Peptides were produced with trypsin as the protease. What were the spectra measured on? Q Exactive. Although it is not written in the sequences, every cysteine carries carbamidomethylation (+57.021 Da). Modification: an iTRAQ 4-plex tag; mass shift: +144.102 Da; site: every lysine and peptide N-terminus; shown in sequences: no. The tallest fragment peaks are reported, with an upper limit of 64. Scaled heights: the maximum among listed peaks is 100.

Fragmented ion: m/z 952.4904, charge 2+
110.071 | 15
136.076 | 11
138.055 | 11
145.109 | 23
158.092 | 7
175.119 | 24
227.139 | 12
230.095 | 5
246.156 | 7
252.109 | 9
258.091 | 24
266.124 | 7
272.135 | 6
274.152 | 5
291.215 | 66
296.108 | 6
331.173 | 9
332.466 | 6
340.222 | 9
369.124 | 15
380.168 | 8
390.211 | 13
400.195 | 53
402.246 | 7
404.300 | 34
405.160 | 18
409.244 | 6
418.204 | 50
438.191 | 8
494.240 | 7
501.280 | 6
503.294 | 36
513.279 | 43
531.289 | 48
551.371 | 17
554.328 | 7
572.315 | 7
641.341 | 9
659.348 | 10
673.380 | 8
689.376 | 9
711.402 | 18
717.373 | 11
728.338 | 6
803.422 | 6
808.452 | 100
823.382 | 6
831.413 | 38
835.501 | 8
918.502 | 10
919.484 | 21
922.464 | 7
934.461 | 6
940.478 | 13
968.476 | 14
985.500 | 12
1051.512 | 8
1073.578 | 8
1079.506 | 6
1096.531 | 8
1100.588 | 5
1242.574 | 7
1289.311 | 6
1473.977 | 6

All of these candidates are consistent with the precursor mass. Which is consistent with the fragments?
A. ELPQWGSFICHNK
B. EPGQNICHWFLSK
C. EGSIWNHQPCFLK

C
Matched b and y fragment ions: 2 for A, 2 for B and 14 for C.

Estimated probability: 0.99
Fragment ions: 110.071 = imm H; 145.109 = tag ion; 230.095 = int PC-CO; 246.156 = a1; 252.109 = int NH; 258.091 = int PC; 266.124 = int HQ; 274.152 = b1; 291.215 = y1; 331.173 = b2; 380.168 = int NHQ; 390.211 = a3; 400.195 = b3-H2O; 404.300 = y2; 405.160 = int PCF; 418.204 = b3; 438.191 = int WNH; 503.294 = a4; 513.279 = b4-H2O; 531.289 = b4; 551.371 = y3; 689.376 = a5; 711.402 = y4; 717.373 = b5; 803.422 = a6; 808.452 = y5; 831.413 = b6; 919.484 = y6-NH3; 940.478 = a7; 968.476 = b7; 1073.578 = y7; 1079.506 = b8-NH3; 1096.531 = b8